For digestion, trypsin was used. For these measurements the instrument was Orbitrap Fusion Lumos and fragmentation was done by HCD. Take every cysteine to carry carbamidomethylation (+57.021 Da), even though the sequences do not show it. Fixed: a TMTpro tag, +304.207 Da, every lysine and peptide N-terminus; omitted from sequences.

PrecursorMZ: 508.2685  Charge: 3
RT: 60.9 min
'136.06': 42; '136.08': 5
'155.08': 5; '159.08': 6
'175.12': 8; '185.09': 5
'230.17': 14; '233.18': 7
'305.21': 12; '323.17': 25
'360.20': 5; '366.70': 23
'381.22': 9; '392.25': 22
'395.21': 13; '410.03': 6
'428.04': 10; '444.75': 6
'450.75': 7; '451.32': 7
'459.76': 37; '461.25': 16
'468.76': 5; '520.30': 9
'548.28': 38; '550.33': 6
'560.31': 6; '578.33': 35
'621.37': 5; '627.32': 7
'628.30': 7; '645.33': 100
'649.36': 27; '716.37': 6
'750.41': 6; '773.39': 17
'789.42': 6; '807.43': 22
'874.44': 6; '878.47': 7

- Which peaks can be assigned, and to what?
    159.08 int(TG)
  175.12 y1+
  185.09 int(PS)
  305.21 intact tag
  323.17 y6++
  360.20 y3+
  392.25 b1+
  461.25 y4+
  548.28 y5+
  550.33 a2+
  560.31 b2-H2O+
  578.33 b2+
  621.37 a3+
  627.32 y6-H2O+
  628.30 y6-NH3+
  645.33 y6+
  649.36 b3+
  716.37 y7+
  750.41 b4+
  773.39 y8+
  789.42 b5-H2O+
  807.43 b5+
  874.44 y9+
  878.47 b6+

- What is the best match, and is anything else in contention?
  SWATGAPSTANR 99%

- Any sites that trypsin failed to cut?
  Missed sites: 0.

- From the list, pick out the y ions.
  y1, y3, y4, y5, y6, y7, y8 and y9.

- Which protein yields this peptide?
  Lithostathine-2 (Reg2, Q08731), residues 130 to 141.